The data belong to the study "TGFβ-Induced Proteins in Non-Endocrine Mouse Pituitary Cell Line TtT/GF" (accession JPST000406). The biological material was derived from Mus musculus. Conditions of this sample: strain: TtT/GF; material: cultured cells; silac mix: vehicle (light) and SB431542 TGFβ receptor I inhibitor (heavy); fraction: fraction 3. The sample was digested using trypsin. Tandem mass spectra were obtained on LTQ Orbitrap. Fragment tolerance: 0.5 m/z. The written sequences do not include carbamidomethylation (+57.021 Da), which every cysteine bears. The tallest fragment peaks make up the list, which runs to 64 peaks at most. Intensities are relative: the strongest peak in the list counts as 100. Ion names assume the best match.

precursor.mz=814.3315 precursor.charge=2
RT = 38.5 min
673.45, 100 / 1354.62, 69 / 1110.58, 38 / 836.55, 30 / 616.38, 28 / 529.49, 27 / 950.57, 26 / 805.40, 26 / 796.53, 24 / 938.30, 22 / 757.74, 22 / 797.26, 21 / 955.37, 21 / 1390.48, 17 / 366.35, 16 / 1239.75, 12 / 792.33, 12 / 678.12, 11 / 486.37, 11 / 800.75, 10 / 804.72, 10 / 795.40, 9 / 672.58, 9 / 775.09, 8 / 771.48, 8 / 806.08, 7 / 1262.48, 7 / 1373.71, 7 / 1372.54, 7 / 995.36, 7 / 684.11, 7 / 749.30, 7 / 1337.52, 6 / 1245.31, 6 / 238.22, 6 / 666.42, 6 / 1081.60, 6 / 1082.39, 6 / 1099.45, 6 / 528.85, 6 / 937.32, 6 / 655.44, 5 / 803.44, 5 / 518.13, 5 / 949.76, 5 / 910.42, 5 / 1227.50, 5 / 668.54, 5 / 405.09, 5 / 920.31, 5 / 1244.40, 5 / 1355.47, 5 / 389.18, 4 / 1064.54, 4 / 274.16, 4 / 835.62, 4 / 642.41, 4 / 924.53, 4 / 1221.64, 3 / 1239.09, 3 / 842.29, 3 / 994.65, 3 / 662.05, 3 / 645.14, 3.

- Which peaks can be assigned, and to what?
  - 673.45: y6
- 1354.62: y11
- 1110.58: y9
- 836.55: y7
- 616.38: y5
- 529.49: y4
- 950.57: y8
- 805.40: precursor-H2O++
- 938.30: b7-NH3
- 757.74: y12++
- 955.37: b7
- 1390.48: b11
- 366.35: y3
- 1239.75: y10
- 792.33: b6
- 678.12: y11++ or b5
- 1262.48: b10
- 1373.71: b11-NH3
- 1372.54: b11-H2O
- 995.36: b8-NH3
- 1337.52: y11-NH3
- 238.22: y2
- 1081.60: b9-H2O
- 1099.45: b9
- 937.32: b7-H2O
- 655.44: y6-H2O
- 1355.47: y11 isotope
- 389.18: b3
- 274.16: b2
- 1221.64: y10-H2O

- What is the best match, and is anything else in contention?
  {"ICDECNYGSYQGR[+6.0201]": "confident, 99%"}

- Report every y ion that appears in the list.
  y2, y3, y4, y5, y6, y7, y8, y9, y10, y11 and y12.

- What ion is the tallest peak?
  m/z 673.45 is due to y6, that is, the last 6 residues (GSYQGR), charge 1+.

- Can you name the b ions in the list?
  b2, b3, b6, b7, b9, b10 and b11.

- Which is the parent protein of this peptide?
  PHD finger-like domain-containing protein 5A (Phf5a, P83870), residues 45 to 57.